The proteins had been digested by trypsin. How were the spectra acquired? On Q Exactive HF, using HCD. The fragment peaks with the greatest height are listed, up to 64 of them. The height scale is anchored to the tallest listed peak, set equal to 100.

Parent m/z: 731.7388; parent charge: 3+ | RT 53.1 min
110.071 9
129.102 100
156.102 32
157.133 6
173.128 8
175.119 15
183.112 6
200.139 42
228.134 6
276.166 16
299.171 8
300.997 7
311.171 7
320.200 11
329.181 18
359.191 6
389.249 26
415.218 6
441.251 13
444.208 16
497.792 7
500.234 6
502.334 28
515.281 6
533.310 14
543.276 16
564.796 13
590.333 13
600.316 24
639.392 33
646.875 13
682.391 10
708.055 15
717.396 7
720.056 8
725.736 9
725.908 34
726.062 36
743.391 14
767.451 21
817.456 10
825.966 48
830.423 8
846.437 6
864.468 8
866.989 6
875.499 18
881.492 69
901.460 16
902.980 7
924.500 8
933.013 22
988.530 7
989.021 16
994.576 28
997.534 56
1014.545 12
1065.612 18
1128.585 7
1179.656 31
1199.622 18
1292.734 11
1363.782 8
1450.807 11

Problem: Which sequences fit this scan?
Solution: AKEDVK[+72.0211]SALNALNQHLLTR - 90%

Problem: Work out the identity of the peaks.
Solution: y7 881.492 | y17(2+) 997.534 | y14(2+) 825.966 | b2 200.139 | parent-NH3(3+) 726.062 | y13(2+) 725.908 | y5 639.392 | y10 1179.656 | y4 502.334 | y8 994.576 | y3 389.249 | b11(2+) 600.316 | y16(2+) 933.013 | y6 767.451 | y15(2+) 875.499 | b3 329.181 | y9 1065.612 | b11 1199.622 | b4 444.208 | y2 276.166 | y17-NH3(2+) 989.021 | b8 901.460 | b5 543.276 | y18(3+) 708.055 | y1 175.119 | b6 743.391 | y9(2+) 533.310 | b10(2+) 564.796 | y10(2+) 590.333 | y7(2+) 441.251 | y11(2+) 646.875 | b9 1014.545 | y5(2+) 320.200 | y13 1450.807 | y11 1292.734 | y12(2+) 682.391 | y14-NH3(2+) 817.456 | parent-H2O(3+) 725.736 | imm(H) 110.071 | y7-NH3 864.468 | b7 830.423 | ALN internal 299.171 | y16-NH3(2+) 924.500 | y12 1363.782 | y8(2+) 497.792 | b10 1128.585 | y17-H2O(2+) 988.530 | b3-H2O 311.171 | b16(2+) 902.980 | y13-NH3(2+) 717.396 | LN internal 228.134 | a5 515.281 | DVK[+72.0211] internal 415.218 | y15-NH3(2+) 866.989 | K[+72.0211]SA internal 359.191 | b15(2+) 846.437 | b2-NH3 183.112